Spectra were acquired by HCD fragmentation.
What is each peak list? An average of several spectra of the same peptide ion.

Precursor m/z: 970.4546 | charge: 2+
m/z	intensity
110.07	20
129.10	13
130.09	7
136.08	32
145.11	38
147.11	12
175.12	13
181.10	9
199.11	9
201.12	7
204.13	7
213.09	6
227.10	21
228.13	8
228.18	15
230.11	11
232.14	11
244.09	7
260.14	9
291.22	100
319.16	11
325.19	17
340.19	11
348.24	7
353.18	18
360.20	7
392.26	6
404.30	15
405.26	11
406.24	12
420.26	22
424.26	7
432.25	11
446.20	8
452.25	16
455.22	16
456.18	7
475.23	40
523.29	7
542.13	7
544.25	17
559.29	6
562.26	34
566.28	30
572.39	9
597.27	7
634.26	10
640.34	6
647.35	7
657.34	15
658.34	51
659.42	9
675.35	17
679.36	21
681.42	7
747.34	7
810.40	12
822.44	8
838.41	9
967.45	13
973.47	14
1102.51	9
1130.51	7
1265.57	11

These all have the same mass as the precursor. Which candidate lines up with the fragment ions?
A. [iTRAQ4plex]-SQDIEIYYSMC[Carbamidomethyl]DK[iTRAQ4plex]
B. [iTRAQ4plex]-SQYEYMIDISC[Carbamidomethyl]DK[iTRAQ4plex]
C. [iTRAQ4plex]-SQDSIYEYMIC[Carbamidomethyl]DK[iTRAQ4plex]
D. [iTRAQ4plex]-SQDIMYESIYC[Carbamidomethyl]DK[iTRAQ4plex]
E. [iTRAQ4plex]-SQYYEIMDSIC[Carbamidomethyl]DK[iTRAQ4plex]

C ([iTRAQ4plex]-SQDSIYEYMIC[Carbamidomethyl]DK[iTRAQ4plex]).

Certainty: very strong
Ions assigned: 136.08: imm. Y, 145.11: tag ion, 201.12: internal SI, 232.14: b1, 244.09: internal QD, 291.22: y1, 360.20: b2, 406.24: y2, 456.18: internal YEY, 475.23: b3, 544.25: b4-H2O, 562.26: b4, 566.28: y3, 647.35: a5, 657.34: b5-H2O, 675.35: b5, 679.36: y4, 810.40: y5, 838.41: b6, 967.45: b7, 973.47: y6, 1102.51: y7, 1130.51: b8, 1265.57: y8